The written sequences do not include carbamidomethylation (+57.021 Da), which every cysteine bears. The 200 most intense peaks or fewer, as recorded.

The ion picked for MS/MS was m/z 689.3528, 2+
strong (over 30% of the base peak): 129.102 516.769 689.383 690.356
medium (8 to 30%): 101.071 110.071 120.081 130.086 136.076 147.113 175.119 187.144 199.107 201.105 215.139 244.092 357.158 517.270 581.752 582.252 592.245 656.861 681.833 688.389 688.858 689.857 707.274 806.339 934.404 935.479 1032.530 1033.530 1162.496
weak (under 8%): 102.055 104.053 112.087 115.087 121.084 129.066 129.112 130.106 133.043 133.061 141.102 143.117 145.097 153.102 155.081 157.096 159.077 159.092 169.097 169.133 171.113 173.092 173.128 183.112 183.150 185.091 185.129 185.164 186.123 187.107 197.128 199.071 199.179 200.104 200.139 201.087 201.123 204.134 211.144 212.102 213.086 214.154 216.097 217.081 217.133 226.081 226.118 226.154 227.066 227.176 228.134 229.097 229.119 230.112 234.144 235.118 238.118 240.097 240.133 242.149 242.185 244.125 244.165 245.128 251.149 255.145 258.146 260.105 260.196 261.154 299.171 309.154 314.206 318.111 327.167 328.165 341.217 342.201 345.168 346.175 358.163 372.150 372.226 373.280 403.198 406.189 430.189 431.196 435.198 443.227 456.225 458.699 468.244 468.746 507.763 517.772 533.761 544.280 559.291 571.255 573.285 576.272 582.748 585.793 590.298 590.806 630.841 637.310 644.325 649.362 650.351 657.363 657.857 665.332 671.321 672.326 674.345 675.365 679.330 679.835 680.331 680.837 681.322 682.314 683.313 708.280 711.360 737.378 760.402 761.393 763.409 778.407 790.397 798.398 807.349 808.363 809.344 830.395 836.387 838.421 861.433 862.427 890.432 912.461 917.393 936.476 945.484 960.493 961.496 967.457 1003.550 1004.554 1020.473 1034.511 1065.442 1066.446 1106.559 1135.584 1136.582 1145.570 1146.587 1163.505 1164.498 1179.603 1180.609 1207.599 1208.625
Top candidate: TPFPPTSSSSTIR
Posterior probability: 90%
Modified residues: none
Chemical formula: C60H96N16O21
Theoretical neutral mass: 1376.6936 Da
Precursor error: -1.8 ppm
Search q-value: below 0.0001
Measured neutral mass: 1376.691 Da
Matched peaks: 175.12 y_1, 650.35 y_6, 737.38 y_7, 838.42 y_8, 935.48 y_9, 468.24 y_9^2, 1032.53 y_10, 516.77 y_10^2, 1179.60 y_11, 590.30 y_11^2, 199.11 b_2, 346.18 b_3, 443.23 b_4, 372.23 y_3-NH3, 507.76 y_10-H2O^2, 328.17 b_3-H2O, 171.11 a_2, 112.09 imm R-NH3, 120.08 imm F, 129.11 imm R, 121.08 imm F isotope, 468.75 y_9^2 isotope, 517.27 y_10^2 isotope, 517.77 y_10^2 2nd isotope, 936.48 y_9 isotope, 1033.53 y_10 isotope, 1180.61 y_11 isotope

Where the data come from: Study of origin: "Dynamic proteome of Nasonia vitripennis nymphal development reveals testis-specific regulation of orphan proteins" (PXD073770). Source species: Nasonia vitripennis. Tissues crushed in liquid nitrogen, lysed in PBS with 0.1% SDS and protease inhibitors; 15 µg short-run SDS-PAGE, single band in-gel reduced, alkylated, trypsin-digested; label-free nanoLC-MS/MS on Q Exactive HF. Proteolytic enzyme: trypsin. Data were collected on Q Exactive HF.